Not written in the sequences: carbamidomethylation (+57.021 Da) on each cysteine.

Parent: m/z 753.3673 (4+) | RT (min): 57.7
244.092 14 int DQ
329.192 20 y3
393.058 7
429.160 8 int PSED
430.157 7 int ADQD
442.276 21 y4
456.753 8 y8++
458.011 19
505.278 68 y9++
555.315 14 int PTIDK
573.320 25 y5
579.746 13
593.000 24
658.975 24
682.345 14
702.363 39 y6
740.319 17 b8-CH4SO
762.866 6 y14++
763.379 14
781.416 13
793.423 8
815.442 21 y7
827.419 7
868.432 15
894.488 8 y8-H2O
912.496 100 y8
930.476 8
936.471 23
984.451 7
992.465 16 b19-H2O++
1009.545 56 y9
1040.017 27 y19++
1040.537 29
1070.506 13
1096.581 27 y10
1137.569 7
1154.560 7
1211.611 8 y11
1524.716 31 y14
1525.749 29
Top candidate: GM[Oxidation]ADQDGLKPTIDKPSEDSPPLEMLGPR (prob. 0.90)
Modified residues: oxidation on M2; Molecular formula: C127H208N34O46S2; Precursor mass error: -0.7 ppm; Cleavages seen: 11 of 27; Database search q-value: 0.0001; Observed mass: 3009.440 Da; Order not shown by the fragments: G1-K9, P10-K14, P15-E17, G26-R28

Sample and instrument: Source species: Homo sapiens. Sample details: material: aortic valve leaflet; extract: 4 M guanidine hydrochloride extract (core matrisome), deglycosylated. The protease used was trypsin. The fragmentation method was HCD, and the measurements were made on Q Exactive HF.